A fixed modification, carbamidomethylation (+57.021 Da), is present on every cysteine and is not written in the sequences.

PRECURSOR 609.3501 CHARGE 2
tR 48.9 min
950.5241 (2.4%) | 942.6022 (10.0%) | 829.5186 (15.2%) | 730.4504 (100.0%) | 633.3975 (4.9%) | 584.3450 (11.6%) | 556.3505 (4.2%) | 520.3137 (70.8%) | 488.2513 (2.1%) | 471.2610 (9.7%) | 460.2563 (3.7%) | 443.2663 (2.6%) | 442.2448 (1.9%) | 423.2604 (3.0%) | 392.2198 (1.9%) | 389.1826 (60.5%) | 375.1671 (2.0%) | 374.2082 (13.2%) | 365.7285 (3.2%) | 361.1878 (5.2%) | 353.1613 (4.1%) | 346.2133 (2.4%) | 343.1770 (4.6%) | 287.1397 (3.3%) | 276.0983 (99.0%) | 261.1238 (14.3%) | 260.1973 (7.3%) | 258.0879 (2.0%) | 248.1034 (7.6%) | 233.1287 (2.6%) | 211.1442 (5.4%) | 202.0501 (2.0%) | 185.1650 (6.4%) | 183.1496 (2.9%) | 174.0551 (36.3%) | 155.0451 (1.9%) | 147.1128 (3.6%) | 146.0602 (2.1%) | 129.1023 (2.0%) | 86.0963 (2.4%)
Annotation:
86.0963 imm. L/I
129.1023 y1-H2O
147.1128 y1
183.1496 int(PL-CO)
211.1442 int(PL)
233.1287 int(PY-CO)
248.1034 a2
258.0879 b2-H2O
260.1973 y2
261.1238 int(PY)
276.0983 b2
361.1878 a3
365.7285 y6 2+
374.2082 int(LPY)
389.1826 b3
423.2604 y3
460.2563 a4
471.2610 int(PLPY)
488.2513 b4
520.3137 y4
584.3450 int(PLPYI)
633.3975 y5
730.4504 y6
829.5186 y7
942.6022 y8
Sequences that fit:
* GW[Dioxidation]LVPLPYIK (0.90)
Mods: dioxidation on W2
Monoisotopic mass: 1216.6856 Da
Precursor mass error: +0.0 ppm
Backbone bonds with an ion: 8 of 9
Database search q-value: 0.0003
Observed mass: 1216.686 Da
Residues the ladder does not order: G1-W2

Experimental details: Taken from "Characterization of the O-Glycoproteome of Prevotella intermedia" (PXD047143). Sample organism: Prevotella intermedia ATCC 25611 = DSM 20706. Experimental condition: strain: ATCC 25611. The proteins were cleaved with trypsin. Run on Orbitrap Fusion Lumos.